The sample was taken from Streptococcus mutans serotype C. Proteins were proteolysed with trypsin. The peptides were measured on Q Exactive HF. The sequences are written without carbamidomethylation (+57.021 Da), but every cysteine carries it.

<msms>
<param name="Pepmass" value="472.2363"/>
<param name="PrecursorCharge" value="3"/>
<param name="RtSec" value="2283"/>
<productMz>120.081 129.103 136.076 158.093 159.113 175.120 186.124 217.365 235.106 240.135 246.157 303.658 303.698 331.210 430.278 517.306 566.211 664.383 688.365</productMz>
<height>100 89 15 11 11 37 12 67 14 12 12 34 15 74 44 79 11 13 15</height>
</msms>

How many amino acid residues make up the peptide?
Its length is 13 residues.

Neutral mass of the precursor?
1413.687 Da, calculated as (m/z − 1.00728) × 3.

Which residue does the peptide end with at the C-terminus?
Arginine, written R.

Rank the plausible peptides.
GKYASEDFSVGVR (99%)

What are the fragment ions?
175.12: y1, 331.21: y3, 430.28: y4, 517.31: y5, 664.38: y6, 186.12: b2, 158.09: y1-NH3, 120.08: imm(F), 136.08: imm(Y)

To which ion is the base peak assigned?
The peak at m/z 120.081 belongs to imm(F), i.e. the immonium ion of phenylalanine.

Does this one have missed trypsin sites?
Cleavage did not occur after K2; the total is 1.

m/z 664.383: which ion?
The peak at m/z 664.383 belongs to y6, i.e. the last 6 residues (FSVGVR), charge 1+.

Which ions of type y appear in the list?
y1, y3, y4, y5 and y6.